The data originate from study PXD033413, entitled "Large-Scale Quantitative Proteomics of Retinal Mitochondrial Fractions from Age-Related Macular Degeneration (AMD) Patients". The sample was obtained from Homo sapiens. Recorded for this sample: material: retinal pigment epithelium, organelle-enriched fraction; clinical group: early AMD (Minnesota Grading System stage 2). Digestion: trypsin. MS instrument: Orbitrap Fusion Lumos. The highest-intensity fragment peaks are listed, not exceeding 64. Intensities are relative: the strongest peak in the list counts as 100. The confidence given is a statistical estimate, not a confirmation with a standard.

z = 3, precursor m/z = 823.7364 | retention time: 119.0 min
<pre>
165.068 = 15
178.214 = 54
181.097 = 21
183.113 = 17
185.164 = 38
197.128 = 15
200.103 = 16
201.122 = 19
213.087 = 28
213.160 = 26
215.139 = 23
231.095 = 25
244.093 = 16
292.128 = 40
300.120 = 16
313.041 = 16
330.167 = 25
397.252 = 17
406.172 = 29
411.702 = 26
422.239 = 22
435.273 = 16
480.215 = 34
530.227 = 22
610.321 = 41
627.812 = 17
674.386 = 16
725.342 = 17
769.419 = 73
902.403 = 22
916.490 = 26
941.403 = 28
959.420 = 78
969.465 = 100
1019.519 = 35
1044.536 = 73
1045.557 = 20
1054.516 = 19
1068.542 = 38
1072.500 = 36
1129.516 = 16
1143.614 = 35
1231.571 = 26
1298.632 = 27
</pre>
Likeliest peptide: LTAGEAC[Carbamidomethyl]AQGLVTEVFPDSTFQK
Confidence: 99%
Modified residues: carbamidomethylation on C7 | Precursor mass error: -0.8 ppm | Intensity explained: 40% | Bonds covered: 11 of 22 | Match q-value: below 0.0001 | Protein match: Enoyl-CoA delta isomerase 2 (ECI2, O75521) | Species: Homo sapiens | Measured neutral mass: 2468.187 Da
Assigned peaks:
  969.47 y8
  959.42 b10
  610.32 y5
  1068.54 y9
  1072.50 b11
  941.40 b10-H2O
  1298.63 y11
  411.70 y7 2+
  330.17 VTE internal
  215.14 b2
  422.24 y3
  902.40 b9
  1054.52 b11-H2O
  725.34 y6
  300.12 PDS internal
  197.13 b2-H2O